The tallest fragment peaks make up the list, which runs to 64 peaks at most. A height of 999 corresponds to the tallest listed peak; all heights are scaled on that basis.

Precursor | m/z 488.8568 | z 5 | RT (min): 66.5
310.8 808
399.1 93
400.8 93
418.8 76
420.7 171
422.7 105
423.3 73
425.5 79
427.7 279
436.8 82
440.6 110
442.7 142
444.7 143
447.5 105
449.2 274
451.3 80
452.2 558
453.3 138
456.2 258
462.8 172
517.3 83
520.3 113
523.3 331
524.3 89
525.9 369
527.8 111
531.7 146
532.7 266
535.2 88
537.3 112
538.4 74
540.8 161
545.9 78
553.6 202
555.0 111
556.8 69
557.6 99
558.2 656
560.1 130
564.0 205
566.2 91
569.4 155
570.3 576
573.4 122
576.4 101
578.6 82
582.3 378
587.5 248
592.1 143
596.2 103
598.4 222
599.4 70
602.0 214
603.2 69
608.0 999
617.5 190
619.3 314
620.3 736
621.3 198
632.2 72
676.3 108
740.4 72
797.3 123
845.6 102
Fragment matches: y3+ +NRY at 452.2; y4+ +A at 523.3; y5+ +P at 620.3; y5++ at 310.8; y10++ at 602.0; y14+++ at 558.2; b9++ at 527.8; b10++ +P at 576.4; b12++ +SL at 676.3; b13++ +K at 740.4; b15+++ +ID at 570.3; b16+++ +I at 608.0; y3+ 13C at 453.3; y4+ 13C at 524.3; y5+ 13C at 621.3
Proposed sequence: DPERSPSERPSLKIDIPANRY
Chance of being right: 99%
PTMs: none
Chemical formula: C105H170N32O35
Precursor error: -1.2 ppm
Matched intensity: 44%
Source protein: Phenylalanine--tRNA ligase beta subunit (frs1, O42849)
Taxon: Schizosaccharomyces pombe

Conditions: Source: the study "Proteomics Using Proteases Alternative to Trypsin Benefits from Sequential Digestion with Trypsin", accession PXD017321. The sample comes from Schizosaccharomyces pombe OY26. Conditions of this sample: strain: oy26; material: whole cell lysate; extract: in-gel digest with AspN. The proteins had been digested by Asp-N. Run on LTQ Orbitrap Elite, fragmented with CID. Fragment m/z values are accurate only to about 0.5.